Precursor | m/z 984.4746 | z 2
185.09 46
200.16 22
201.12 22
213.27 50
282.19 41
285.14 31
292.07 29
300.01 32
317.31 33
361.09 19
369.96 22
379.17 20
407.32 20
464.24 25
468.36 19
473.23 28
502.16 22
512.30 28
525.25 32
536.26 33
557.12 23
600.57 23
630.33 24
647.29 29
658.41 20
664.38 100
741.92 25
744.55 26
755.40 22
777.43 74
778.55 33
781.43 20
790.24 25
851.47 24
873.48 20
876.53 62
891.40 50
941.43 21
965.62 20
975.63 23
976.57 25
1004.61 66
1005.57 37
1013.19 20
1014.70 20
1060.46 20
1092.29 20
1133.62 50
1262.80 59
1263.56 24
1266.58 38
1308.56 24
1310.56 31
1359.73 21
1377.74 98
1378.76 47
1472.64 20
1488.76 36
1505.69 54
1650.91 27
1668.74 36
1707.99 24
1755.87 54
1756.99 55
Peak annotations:
185.09 a2
213.27 b2
282.19 b3-H2O
536.26 y4
647.29 y5-NH3
664.38 y5
744.55 y12-H2O^2+
777.43 y6
778.55 y6 isotope
876.53 y7
975.63 precursor-H2O^2+
1004.61 y8
1005.57 y8 isotope
1133.62 y9
1262.80 y10
1359.73 y11-H2O
1377.74 y11
1378.76 y11 isotope
1488.76 y12-NH3
1505.69 y12
1650.91 y13-H2O
1668.74 y13
1755.87 y14
1756.99 y14 isotope
Assignment: VISYQDEEQVIQTMER [near certain, 99%]
Formula: C83H134N22O31S
Monoisotopic mass: 1966.9306 Da
Error: +2.1 ppm
Explained intensity: 54%
Bonds covered: 11 of 15
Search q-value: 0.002
Neutral mass: 1966.935 Da
Order taken from the database: V1-I2, T13-R16

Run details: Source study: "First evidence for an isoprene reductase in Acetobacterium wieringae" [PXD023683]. For digestion, trypsin was used. Run on Orbitrap Fusion Lumos, fragmented with HCD. Fragments were measured at unit resolution, so match them within 0.5 m/z.